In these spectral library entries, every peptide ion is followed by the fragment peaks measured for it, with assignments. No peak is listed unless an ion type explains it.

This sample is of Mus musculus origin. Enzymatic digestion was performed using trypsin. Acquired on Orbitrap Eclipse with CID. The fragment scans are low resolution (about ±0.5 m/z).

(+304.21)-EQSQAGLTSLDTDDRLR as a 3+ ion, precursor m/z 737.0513
[222.79:58] = y3^2
[280.19:78] = y4^2
[288.20:15] = y2
[388.22:100] = y6^2
[434.29:29] = b1
[444.37:26] = y3
[546.03:25] = y9^2
[559.16:13] = y4
[560.31:19] = b8^2
[562.37:20] = b2
[596.36:21] = y10^2
[674.15:53] = y5
[675.08:19] = y5+i
[716.77:37] = y13^2
[775.43:26] = y6
[777.34:28] = b4
[778.39:14] = b4+i
[848.59:16] = b5
[873.38:27] = y7-NH3
[888.88:20] = y16^2
[905.51:27] = b6
[961.84:27] = b15^2
[1017.81:32] = b16^2
[1018.52:100] = b7
[1019.48:30] = b7+i
[1073.48:19] = y9-NH3
[1074.58:12] = y9-NH3+i
[1174.51:15] = y10-NH3
[1434.70:68] = b11
[1435.70:59] = b11+i
[1650.69:39] = b13
[1651.77:22] = b13+i
[1765.76:20] = b14
Match confidence: confident, 99%

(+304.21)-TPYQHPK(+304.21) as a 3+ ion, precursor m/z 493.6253
[274.79:10] = y2^2
[343.31:11] = y3^2
[397.92:3] = b4^2
[406.31:6] = b1
[407.27:1] = b1+i
[451.35:6] = y1
[466.36:65] = b5^2
[537.30:2] = y6^2
[548.50:100] = y2
[666.37:8] = b3
[667.32:2] = b3+i
[685.56:4] = y3
[794.63:53] = b4
[931.50:3] = b5
[932.45:2] = b5+i
Match confidence: confident, 99%

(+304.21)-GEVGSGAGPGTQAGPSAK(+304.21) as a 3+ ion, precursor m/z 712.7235
[451.42:39] = y1
[491.27:6] = b2
[578.83:24] = b11-H2O^2
[588.12:26] = b11^2
[590.47:8] = b3
[609.27:24] = y3 or y10^2
[638.12:37] = y11^2
[642.83:50] = b12-H2O^2
[651.94:27] = b12^2
[673.33:6] = y12^2
[678.26:20] = b13-H2O^2
[687.37:100] = b13^2
[706.19:13] = y4
[734.37:15] = b5
[763.39:52] = y5
[764.23:27] = y5+i
[807.91:10] = b16^2
[834.52:56] = y6
[843.50:18] = b17^2
[862.34:18] = b7
[863.42:6] = b7+i
[919.52:11] = b8
[945.54:8] = y7-NH3
[1274.72:5] = y11
[1430.57:16] = b14
[1431.77:6] = b14+i
Match confidence: confident, 99%

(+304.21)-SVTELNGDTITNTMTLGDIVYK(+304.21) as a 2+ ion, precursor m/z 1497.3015
[463.23:31] = a2
[614.43:23] = y2
[713.51:18] = y3
[721.33:34] = b4
[998.62:86] = y6
[1111.68:44] = y7
[1120.56:18] = b8
[1212.81:100] = y8
[1343.83:84] = y9
[1344.77:76] = y9+i
[1444.99:14] = y10
[1650.82:33] = b13
[1659.79:72] = y12
[1874.09:33] = y14
[1874.90:14] = y14+i
[1882.87:19] = b15
Match confidence: confident, 99%